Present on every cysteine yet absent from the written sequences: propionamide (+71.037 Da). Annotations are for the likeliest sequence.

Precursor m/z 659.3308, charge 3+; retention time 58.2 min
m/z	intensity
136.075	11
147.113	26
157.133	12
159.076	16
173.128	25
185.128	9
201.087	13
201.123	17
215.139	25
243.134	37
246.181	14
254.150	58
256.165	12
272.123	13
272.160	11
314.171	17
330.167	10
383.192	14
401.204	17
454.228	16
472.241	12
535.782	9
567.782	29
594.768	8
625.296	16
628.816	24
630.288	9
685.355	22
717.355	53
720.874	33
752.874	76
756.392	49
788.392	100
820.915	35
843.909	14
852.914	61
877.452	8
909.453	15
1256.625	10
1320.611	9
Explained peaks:
147.11 y1
246.18 y2
567.78 y10²⁺
625.30 y11²⁺
1320.61 y12
717.36 y13²⁺
752.87 y14²⁺
788.39 y15²⁺
852.91 y16²⁺
909.45 y17²⁺
159.08 b2
272.16 b3
401.20 b4
472.24 b5
535.78 y10-CH4SO²⁺
1256.63 y12-CH4SO
685.36 y13-CH4SO²⁺
720.87 y14-CH4SO²⁺
756.39 y15-CH4SO²⁺
820.92 y16-CH4SO²⁺
843.91 y16-H2O²⁺
877.45 y17-CH4SO²⁺
254.15 b3-H2O
383.19 b4-H2O
454.23 b5-H2O
157.13 int. AI-CO
173.13 int. SL-CO
185.13 int. AI
201.09 int. EA
201.12 int. SL
215.14 int. LE-CO
243.13 int. LE
256.17 int. AAI
272.12 int. EAA
314.17 int. LEA
330.17 int. SLE
Peptide: ASLEAAIADAEQRGEM(+15.99)AVK - 99%
PTMs: oxidation on M16
Calculated monoisotopic mass: 1974.9681 Da
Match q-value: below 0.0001
Observed mass: 1974.971 Da
Order not shown by the fragments: A1-S2, A10-A17

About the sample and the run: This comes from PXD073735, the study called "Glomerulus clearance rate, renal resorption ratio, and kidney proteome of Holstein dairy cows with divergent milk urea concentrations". Species sampled: Bos taurus. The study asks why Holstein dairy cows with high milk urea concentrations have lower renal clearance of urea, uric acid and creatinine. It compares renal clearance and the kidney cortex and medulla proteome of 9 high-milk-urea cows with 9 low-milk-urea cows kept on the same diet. Cleavage enzyme: trypsin. Acquisition instrument: Q Exactive HF.